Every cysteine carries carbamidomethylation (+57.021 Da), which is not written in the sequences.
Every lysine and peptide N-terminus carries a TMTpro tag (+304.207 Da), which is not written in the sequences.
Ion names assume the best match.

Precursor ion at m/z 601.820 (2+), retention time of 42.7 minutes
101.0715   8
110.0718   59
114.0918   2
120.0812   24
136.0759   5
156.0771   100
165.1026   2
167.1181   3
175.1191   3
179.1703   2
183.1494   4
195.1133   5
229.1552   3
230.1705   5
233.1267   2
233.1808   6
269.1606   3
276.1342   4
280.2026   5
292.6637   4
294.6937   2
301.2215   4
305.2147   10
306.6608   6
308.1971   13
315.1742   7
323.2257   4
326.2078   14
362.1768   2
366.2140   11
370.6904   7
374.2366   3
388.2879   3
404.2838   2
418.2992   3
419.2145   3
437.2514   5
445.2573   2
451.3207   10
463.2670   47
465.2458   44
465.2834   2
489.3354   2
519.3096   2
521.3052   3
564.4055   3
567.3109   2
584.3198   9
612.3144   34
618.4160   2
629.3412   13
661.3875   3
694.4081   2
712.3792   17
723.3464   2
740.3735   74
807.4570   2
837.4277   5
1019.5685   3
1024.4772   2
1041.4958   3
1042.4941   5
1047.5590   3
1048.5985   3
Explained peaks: 101.0715 [immonium Q] | 110.0718 [immonium H] | 120.0812 [immonium F] | 156.0771 [y1+] | 167.1181 [int. PP-CO] | 195.1133 [int. PP] | 269.1606 [y2+] | 276.1342 [int. FQ] | 305.2147 [intact tag] | 308.1971 [int. PPI] | 366.2140 [y3+] | 437.2514 [a1+] | 445.2573 [y4-H2O+] | 463.2670 [y4+] | 465.2458 [b1+] | 584.3198 [a2+] | 612.3144 [b2+] | 712.3792 [a3+] | 723.3464 [b3-NH3+] | 740.3735 [b3+] | 837.4277 [b4+] | 1019.5685 [a6+] | 1047.5590 [b6+]
Candidates:
* CFQPPIH (almost certain, 99%)
Mods: only the fixed ones
Explained intensity: 75%
Cleavages seen: 6 of 6
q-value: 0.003
Neutral mass: 1201.625 Da
Cleavage: one end was not made by the enzyme
Residues whose order the peaks leave open: none

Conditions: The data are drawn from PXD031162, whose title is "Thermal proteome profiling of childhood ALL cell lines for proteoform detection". The sample material stems from Homo sapiens. Cells heated 3 min at 8 temperatures (41–63 °C), freeze-thaw lysis, soluble fraction digested with Lys-C/trypsin, TMTpro 16-plex labeled (two cell lines per set), HiRIEF fractionation (pI 3-10), nanoLC C18 on Q Exactive HF, DDA top5 HCD. Protease for the digest: trypsin. Spectra from Q Exactive HF, fragmentation method HCD.